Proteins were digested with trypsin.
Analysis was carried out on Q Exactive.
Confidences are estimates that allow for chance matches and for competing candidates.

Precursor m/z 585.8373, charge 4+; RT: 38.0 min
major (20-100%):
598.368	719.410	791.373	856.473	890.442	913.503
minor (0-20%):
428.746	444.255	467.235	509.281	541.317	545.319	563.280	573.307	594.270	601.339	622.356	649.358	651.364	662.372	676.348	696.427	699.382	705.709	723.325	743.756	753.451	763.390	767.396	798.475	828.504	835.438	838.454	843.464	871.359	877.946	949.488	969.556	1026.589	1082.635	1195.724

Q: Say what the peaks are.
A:
- y5, 509.281
- y6, 622.356
- y7, 719.410
- y8, 856.473
- y9, 969.556
- y10, 1082.635
- y11, 1195.724
- y11^2, 598.368
- y13^2, 696.427
- y14^2, 753.451
- y18^3, 662.372
- b7, 835.438
- b8, 949.488
- b10^2, 573.307
- b14^3, 541.317
- b18^3, 649.358
- y8-H2O, 838.454

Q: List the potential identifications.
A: LLEMGYKNPVLLLHPLGGFTK
Confidence: confident
Alternative assignments: none

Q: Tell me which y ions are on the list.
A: y5, y6, y7, y8, y9, y10, y11, y13, y14 and y18.